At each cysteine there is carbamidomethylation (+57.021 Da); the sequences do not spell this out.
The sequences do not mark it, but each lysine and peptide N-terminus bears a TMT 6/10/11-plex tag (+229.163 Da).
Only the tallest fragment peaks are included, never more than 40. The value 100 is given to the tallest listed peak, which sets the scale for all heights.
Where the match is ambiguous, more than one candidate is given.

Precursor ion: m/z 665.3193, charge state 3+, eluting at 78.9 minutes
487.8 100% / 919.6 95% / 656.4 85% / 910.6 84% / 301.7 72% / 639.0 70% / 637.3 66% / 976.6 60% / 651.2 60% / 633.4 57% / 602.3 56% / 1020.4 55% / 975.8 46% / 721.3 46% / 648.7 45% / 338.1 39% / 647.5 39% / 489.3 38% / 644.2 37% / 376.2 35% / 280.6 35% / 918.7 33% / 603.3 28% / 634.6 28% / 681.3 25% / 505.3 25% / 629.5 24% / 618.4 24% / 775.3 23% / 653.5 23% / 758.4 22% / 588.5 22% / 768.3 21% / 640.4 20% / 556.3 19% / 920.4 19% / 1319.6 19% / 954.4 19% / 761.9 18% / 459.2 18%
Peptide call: NDFDLADALDDRNDR, 90%
Modifications: only the fixed ones
Formula: C79[13C]4H129N24[15N]O32
Monoisotopic mass: 1992.9340 Da
Error: +1.0 ppm
Explained intensity: 31%
Bond coverage: 6 of 14
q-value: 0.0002
Order not fixed by the main ion series: N1-D2, F3-D4, L5-D7, A8-D10, R12-D14
Peak assignments: 487.8 [y8²⁺]; 910.6 [b14²⁺]; 637.3 [y11²⁺]; 1020.4 [b7]; 721.3 [b4]; 338.1 [y5²⁺]; 280.6 [y4²⁺]; 588.5 [b3-H2O]; 768.3 [y13²⁺]; 1319.6 [b10]; 459.2 [b2]

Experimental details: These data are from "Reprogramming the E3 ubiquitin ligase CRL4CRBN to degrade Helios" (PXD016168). Sample source (organism): Homo sapiens. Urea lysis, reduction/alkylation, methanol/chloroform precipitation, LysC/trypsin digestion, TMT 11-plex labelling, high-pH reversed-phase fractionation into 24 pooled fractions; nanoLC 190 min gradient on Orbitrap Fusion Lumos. Conditions of this sample: run type: fraction series; strain: Jurkat; material: cells; health: T-cell acute lymphoblastic leukemia cell line; time: 4 hours; tmt channels: vehicle (DMSO) x3, ALV1 1 µM, ALV2 1 µM; fraction: 4. enzyme=trypsin. Instrument: Orbitrap Fusion Lumos, CID. Expect fragment mass errors of up to 0.5 m/z.